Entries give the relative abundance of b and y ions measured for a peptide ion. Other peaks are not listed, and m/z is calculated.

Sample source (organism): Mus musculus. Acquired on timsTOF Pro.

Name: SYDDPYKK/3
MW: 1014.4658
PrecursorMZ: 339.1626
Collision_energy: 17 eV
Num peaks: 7
366.13 38 b3
383.19 86 y6++
464.72 100 y7++
481.16 31 b4
535.32 41 y4
650.35 20 y5
765.38 41 y6

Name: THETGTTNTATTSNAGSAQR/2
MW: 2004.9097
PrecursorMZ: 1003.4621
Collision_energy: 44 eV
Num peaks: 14
368.16 59 b3
461.25 34 y4
469.20 32 b4
518.27 21 y5
589.31 50 y6
627.27 28 b6
703.35 42 y7
728.32 41 b7
790.38 100 y8
842.36 49 b8
891.43 68 y9
992.48 19 y10
1014.45 47 b10
1063.51 45 y11

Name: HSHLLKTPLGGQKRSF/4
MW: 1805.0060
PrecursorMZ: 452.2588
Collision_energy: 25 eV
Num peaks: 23
361.70 86 y6++
362.16 96 b3
390.21 31 y7++
409.22 54 y3
409.24 95 b7++
475.24 66 b4
495.28 68 y9++
514.31 67 b9++
537.31 72 y4
545.80 94 y10++
571.33 41 b11++
588.33 65 b5
609.85 94 y11++
665.37 55 y5
666.39 60 y12++
699.40 35 b13++
716.42 60 b6
722.39 92 y6
722.94 48 y13++
779.42 100 y7
892.50 55 y8
989.55 11 y9
1090.60 45 y10

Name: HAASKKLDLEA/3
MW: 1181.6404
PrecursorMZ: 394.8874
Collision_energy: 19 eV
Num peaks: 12
312.18 28 b6++
367.17 25 b4
368.73 26 b7++
426.24 29 b8++
482.78 100 b9++
495.27 28 b5
523.30 21 y10++
547.30 86 b10++
623.36 35 b6
688.39 27 y6
736.45 16 b7
851.47 4 b8

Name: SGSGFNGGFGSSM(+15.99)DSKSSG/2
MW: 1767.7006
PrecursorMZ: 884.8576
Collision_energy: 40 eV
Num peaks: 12
436.18 100 b5
465.23 62 y5
550.23 25 b6
580.26 15 y6
607.25 52 b7
664.27 51 b8
811.34 56 b9
814.32 64 y8
868.36 41 b10
901.36 88 y9
958.38 11 y10
1042.42 48 b12

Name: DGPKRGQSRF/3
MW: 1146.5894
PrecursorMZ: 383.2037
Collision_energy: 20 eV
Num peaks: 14
297.65 11 y5++
306.17 9 b6++
322.19 8 y2
375.70 25 y6++
398.20 12 b4
409.22 24 y3
439.75 39 y7++
488.28 100 y8++
491.76 24 b9++
516.79 57 y9++
537.28 15 y4
594.30 21 y5
611.33 6 b6
878.50 8 y7

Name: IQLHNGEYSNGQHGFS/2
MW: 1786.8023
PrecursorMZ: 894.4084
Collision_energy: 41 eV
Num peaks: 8
355.23 74 b3
447.20 72 y4
492.29 72 b4
575.26 100 y5
632.28 74 y6
792.40 72 b7
833.35 49 y8
996.42 45 y9

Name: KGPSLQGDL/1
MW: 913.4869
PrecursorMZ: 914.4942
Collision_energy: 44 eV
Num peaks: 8
370.21 28 b4
432.21 100 y4
483.29 59 b5
611.35 51 b6
668.37 43 b7
729.38 78 y7
783.40 75 b8
786.40 65 y8

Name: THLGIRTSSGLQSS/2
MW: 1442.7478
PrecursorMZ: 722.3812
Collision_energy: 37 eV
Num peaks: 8
321.14 85 y3
352.20 75 b3
409.22 59 b4
578.28 63 y6
866.48 80 b8
922.46 51 y9
1035.54 92 y10
1092.56 100 y11